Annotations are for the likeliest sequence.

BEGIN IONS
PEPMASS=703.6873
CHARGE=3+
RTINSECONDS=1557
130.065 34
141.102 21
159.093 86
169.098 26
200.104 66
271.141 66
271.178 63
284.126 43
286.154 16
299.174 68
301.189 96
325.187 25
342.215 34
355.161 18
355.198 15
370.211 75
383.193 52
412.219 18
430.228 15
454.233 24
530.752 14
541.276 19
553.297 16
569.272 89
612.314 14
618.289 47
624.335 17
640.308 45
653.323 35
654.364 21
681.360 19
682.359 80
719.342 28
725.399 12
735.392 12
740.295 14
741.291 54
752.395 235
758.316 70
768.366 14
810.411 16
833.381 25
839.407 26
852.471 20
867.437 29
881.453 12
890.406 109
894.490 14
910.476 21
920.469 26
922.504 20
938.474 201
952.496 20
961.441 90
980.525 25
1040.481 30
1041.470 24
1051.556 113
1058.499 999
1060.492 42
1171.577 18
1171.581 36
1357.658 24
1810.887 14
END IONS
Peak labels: 301.189 is y3 +PGK; 430.228 is y4 +E; 618.289 is y6 +GM; 719.342 is y7 +T; 833.381 is y8 +N; 890.406 is y9 +G; 961.441 is y10 +A; 1058.499 is y11 +P; 1171.577 is y12 +I; 1357.658 is y13 +W; 1810.887 is y18; 200.104 is b3 +AGA; 299.174 is b4 +V; 370.211 is b5 +A; 653.323 is b8 +PAD; 752.395 is b9 +V; 938.474 is b10 +W; 1051.556 is b11 +I; 412.219 is y4-H2O; 1040.481 is y11-H2O; 1041.470 is y11-NH3; 920.469 is b10-H2O; 271.178 is a4; 342.215 is a5; 910.476 is a10; 141.102 is internal AP-CO; 169.098 is internal AP; 284.126 is internal PAD; 286.154 is internal VW; 355.161 is internal APAD; 383.193 is internal PADV; 569.272 is internal PADVW; 682.359 is internal PADVWI; 159.093 is imm(W)
Rank 1: AGAVAPADVWIPAGNTGMEPGK (near certain)
Calculated mass: 2108.0361 Da
Mass error: +1.9 ppm
Cleavages seen: 14 of 21
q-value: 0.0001
Observed mass: 2108.040 Da

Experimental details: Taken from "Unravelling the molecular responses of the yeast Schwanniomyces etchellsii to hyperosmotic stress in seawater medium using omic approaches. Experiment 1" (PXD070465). Conditions of this sample: organism: Schwanniomyces etchellsii; strain: CECT 11406; material: yeast cells. Digestion protease: trypsin. For these measurements the instrument was TripleTOF 6600+.